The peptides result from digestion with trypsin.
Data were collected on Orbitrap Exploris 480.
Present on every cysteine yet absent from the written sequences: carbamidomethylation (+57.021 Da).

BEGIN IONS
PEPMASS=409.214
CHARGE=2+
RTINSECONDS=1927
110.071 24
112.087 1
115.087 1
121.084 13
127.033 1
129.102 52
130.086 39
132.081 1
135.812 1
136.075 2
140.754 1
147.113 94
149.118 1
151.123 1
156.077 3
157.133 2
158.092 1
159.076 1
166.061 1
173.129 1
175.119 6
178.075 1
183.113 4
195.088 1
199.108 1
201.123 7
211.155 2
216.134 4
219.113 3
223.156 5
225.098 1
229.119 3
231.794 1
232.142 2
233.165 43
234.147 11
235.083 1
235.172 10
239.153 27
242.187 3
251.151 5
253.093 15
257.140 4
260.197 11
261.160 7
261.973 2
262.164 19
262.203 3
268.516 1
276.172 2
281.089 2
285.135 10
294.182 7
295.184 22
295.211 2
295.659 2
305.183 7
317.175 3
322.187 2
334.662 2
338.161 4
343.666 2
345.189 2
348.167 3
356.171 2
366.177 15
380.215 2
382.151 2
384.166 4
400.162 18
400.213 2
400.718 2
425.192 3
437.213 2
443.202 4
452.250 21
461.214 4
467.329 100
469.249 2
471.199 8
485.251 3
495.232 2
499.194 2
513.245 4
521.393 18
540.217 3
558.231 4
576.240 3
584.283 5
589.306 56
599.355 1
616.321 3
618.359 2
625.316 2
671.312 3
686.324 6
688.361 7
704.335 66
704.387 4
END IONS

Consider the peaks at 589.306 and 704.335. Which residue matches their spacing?
The residue matching the gap of 115.029 is aspartate (D), residue mass 115.027.

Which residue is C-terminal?
Residue: lysine (K).

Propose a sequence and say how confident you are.
IDHFASK
Probability correct: 99%

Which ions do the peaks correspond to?
147.113 y1, 234.147 y2, 305.183 y3, 452.250 y4, 589.306 y5, 704.335 y6, 229.119 b2, 366.177 b3, 513.245 b4, 584.283 b5, 671.312 b6, 129.102 y1-H2O, 130.086 y1-NH3, 216.134 y2-H2O, 686.324 y6-H2O, 343.666 y6-H2O 2+, 348.167 b3-H2O, 495.232 b4-H2O, 201.123 a2, 485.251 a4, 400.213 p-H2O 2+, 159.076 internal AS, 219.113 internal FA, 225.098 internal DH-CO, 253.093 internal DH, 257.140 internal HF-CO, 285.135 internal HF, 356.171 internal HFA, 400.162 internal DHF, 443.202 internal HFAS, 471.199 internal DHFA, 110.071 imm H

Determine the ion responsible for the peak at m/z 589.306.
The signal at m/z 589.306 corresponds to y5, namely the last 5 residues (HFASK), charge 1+.